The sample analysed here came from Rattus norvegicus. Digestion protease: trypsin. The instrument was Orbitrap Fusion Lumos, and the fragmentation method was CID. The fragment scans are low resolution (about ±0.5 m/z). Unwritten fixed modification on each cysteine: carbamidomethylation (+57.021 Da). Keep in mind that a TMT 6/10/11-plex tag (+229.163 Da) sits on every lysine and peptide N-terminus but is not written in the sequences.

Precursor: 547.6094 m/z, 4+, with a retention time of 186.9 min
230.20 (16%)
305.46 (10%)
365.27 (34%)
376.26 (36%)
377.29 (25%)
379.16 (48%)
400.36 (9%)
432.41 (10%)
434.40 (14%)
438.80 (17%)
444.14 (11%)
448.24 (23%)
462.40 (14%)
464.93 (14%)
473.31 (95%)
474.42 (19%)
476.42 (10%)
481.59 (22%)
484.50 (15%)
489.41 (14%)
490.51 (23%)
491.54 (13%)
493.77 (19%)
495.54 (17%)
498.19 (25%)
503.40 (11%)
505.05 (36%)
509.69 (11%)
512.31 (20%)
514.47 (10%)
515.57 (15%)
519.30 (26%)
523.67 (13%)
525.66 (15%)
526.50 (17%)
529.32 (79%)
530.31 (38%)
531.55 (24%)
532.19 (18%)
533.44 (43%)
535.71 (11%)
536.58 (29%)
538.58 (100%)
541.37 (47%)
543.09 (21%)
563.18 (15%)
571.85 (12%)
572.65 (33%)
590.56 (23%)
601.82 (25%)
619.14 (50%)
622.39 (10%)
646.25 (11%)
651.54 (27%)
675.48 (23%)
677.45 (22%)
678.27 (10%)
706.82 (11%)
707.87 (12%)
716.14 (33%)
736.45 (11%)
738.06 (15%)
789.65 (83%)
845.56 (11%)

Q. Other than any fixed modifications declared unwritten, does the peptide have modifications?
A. None to report.

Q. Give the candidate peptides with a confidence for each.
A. KGIPILVGLLDHPK
Conf.: 99%
Not ruled out: none

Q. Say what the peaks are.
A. 376.26 y1; 379.16 b3++; 473.31 y2; 474.42 y2 iso1; 484.50 b5++; 505.05 y7++; 541.37 b6++; 572.65 b12+++; 590.56 b7++; 619.14 b8++; 675.48 b9++; 716.14 y11++; 789.65 b11++

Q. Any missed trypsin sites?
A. The sequence shows 1: after K1.

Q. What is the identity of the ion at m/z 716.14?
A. Ion y11++ is the peak at m/z 716.14: the last 11 residues (PILVGLLDHPK), charge 2+.

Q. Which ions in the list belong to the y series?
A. y1, y2, y7 and y11.

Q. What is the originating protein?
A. Catenin delta 1 (Ctnnd1, A0ABK0LIE1), residues 408 to 421.